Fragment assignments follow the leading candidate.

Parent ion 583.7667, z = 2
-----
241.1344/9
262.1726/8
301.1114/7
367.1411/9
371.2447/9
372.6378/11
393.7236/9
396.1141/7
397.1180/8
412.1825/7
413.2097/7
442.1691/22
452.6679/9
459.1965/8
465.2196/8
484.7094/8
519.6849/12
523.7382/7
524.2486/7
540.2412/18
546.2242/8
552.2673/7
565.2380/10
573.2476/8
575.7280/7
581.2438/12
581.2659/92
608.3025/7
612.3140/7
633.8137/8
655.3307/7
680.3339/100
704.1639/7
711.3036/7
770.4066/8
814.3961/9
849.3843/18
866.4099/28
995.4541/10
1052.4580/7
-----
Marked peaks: 524.2486 -> y4 | 581.2659 -> y5 | 680.3339 -> y6 | 866.4099 -> y7 | 995.4541 -> y8 | 301.1114 -> b3 | 849.3843 -> y7-NH3
Candidate: GNEWVGFDSR
Certainty: 0.99
Could also be: none close
PTMs: none; Formula: C51H71N15O17; Bond coverage: 5 of 9

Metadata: Proteolytic enzyme: trypsin. The instrument used was timsTOF Pro.